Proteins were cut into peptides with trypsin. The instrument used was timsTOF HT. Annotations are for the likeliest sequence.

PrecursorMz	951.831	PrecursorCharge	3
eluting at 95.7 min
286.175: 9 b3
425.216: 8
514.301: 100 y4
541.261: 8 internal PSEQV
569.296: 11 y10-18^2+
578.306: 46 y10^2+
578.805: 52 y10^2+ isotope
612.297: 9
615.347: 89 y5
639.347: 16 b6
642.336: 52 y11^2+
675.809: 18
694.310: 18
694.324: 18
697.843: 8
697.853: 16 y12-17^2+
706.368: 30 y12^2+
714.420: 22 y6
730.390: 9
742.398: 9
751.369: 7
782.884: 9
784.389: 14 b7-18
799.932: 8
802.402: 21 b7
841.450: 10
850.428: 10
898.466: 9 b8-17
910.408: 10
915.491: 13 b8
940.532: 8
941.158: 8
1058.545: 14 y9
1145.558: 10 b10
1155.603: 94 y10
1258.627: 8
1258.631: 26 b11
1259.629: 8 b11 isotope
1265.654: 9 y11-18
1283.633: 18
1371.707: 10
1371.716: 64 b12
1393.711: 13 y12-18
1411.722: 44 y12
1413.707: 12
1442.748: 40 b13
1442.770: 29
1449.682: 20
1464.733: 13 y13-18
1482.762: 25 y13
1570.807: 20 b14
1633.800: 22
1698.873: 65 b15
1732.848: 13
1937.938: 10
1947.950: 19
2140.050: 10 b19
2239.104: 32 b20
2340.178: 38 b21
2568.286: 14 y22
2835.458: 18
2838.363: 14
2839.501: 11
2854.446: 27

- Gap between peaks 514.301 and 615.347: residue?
  The peaks are 101.046 apart, matching threonine (T) with residue mass 101.048.

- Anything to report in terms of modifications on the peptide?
  No, none.

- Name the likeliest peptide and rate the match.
  #1 LATPQQYLDDLLAQQPSEQVTPELR - confident, 99%
Likely co-fragmented peptide: FTFAQGVDANNNAVIAVNTTNPDGSYR, 3+, precursor 952.79. Ions: 425.216 = y3, 1449.682 = b14, 1633.800 = b16, 1947.950 = b19